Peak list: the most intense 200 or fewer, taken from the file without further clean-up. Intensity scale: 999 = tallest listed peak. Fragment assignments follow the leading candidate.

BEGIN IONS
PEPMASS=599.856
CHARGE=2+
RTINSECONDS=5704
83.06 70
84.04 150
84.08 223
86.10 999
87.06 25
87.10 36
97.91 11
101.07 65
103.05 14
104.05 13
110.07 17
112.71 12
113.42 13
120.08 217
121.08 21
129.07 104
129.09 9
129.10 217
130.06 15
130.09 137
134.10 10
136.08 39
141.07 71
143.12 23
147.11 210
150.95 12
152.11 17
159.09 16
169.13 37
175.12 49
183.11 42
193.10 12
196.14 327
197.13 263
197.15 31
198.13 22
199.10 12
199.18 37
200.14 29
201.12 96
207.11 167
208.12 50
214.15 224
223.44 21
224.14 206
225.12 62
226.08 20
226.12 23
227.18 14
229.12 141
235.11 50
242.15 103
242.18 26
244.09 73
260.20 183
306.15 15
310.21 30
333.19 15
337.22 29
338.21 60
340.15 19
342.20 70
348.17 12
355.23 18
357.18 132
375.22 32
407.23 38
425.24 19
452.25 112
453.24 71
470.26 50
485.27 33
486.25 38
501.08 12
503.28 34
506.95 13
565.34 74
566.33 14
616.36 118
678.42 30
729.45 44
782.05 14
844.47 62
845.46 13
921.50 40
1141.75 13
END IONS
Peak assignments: 84.04: imm. Q-NH3, 84.08: imm. K-NH3, 86.10: imm. L/I, 87.10: imm. L/I M+1, 101.07: a1, 129.10: y1-H2O, 130.09: y1-NH3, 147.11: y1, 199.18: int LI-CO, 201.12: int ID-CO, 214.15: a2, 224.14: b2-H2O, 225.12: b2-NH3, 227.18: int LI, 229.12: int ID, 242.15: b2, 242.18: y2-H2O, 244.09: int QD, 260.20: y2, 337.22: b3-H2O, 338.21: b3-NH3, 355.23: b3, 357.18: int IQD, 375.22: y3, 452.25: b4-H2O, 453.24: b4-NH3, 470.26: b4, 485.27: y4-H2O, 486.25: y4-NH3, 503.28: y4, 565.34: b5-H2O, 616.36: y5, 678.42: b6-H2O, 729.45: y6, 844.47: y7, 921.50: b8-H2O
Top hit: QLIDIIQDIK
Posterior probability: 0.99
Modified residues: none
Bonds covered: 8 of 9
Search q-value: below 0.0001
Protein match: FlgN family protein (BG04_2106, A0A0B6AKG8)
Position in protein: 93-102
Species: Priestia megaterium

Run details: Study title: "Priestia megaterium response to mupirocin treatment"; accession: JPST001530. Taxonomy: Priestia megaterium NBRC 15308 = ATCC 14581. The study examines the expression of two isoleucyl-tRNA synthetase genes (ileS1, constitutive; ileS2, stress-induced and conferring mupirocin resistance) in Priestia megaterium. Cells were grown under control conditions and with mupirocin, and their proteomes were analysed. Sample conditions: strain: NBRC 15308 (ATCC 14581). Protein cleavage by trypsin. Instrument for these spectra: Q Exactive.